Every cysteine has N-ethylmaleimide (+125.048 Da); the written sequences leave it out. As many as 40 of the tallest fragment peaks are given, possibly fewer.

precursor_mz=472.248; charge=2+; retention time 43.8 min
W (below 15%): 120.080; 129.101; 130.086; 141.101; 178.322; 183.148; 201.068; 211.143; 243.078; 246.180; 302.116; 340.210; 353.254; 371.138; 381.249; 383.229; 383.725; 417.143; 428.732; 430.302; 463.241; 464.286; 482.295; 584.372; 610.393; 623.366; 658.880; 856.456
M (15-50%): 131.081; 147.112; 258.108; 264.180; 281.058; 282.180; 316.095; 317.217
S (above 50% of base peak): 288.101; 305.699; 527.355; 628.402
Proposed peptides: {"SCTPIAVK": 0.99}
Modified residues: only the fixed ones
Matched intensity: 75%
Bond coverage: 7 of 7
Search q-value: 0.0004
Precursor neutral mass: 942.481 Da
Order not fixed by the main ion series: none
Marked peaks:
- 129.101: y1-H2O
- 130.086: y1-NH3
- 147.112: y1
- 183.148: int. PI-CO
- 211.143: int. PI
- 246.180: y2
- 264.180: y5²⁺
- 282.180: int. PIA
- 288.101: a2
- 305.699: y6-H2O²⁺
- 316.095: b2
- 317.217: y3
- 381.249: int. PIAV
- 383.229: int. TPIA
- 417.143: b3
- 428.732: y7²⁺
- 430.302: y4
- 463.241: precursor-H2O²⁺
- 527.355: y5
- 610.393: y6-H2O
- 628.402: y6
- 856.456: y7

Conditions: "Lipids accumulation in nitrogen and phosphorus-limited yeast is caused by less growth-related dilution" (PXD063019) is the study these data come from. Species in the dataset: Yarrowia lipolytica and Rhodotorula toruloides. The sample: strain: IFO0880; material: cells; method: label-free data-dependent acquisition, Orbitrap Fusion Lumos. Digestion was done with trypsin. Fragmentation was carried out by HCD.